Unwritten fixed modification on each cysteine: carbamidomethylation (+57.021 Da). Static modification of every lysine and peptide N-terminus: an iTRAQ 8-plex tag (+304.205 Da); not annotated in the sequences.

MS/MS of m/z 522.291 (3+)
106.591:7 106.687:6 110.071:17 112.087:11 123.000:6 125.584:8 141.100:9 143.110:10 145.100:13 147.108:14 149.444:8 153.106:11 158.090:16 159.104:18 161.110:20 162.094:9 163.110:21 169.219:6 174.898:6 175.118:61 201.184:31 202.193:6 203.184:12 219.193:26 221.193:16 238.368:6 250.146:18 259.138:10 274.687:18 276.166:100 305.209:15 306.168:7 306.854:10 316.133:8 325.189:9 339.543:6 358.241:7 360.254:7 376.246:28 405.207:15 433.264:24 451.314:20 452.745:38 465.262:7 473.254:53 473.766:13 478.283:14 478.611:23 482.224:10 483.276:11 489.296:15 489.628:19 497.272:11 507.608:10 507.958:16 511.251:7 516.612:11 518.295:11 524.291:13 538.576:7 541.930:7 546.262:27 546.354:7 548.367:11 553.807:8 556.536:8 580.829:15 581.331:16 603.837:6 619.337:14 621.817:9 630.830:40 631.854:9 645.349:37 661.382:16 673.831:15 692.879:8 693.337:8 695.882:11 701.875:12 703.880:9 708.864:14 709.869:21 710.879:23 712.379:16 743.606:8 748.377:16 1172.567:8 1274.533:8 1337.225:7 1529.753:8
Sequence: AGLDRETIETR
Estimated probability: 0.99
Molecular formula: C58[13C]7H113N20[15N]O23
Calculated mass: 1563.8523 Da
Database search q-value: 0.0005
Assignments:
- 175.118: y1
- 276.166: y2
- 405.207: y3
- 518.295: y4
- 619.337: y5
- 748.377: y6
- 452.745: y7^2+
- 376.246: b1
- 433.264: b2
- 546.354: b3
- 661.382: b4
- 473.766: b6^2+
- 524.291: b7^2+
- 580.829: b8^2+
- 645.349: b9^2+
- 695.882: b10^2+
- 158.090: y1-NH3
- 259.138: y2-NH3
- 516.612: precursor-NH3^3+
- 112.087: imm R-NH3
- 305.209: cleaved tag
- 581.331: b8^2+ iso1

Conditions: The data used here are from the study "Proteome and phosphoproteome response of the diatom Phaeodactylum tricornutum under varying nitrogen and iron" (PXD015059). Sample source (organism): Phaeodactylum tricornutum. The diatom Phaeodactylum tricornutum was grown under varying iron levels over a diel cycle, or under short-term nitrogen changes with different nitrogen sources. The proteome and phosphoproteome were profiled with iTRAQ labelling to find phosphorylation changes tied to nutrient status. Trypsin digestion, iTRAQ 8-plex labelling, fractionation, IMAC phosphopeptide enrichment for phospho runs, LC-MS/MS on LTQ Orbitrap Velos or Velos Pro. Conditions of this sample: material: cells. The peptides come from proteins digested with trypsin. Mass spectrometer used: LTQ Orbitrap Velos.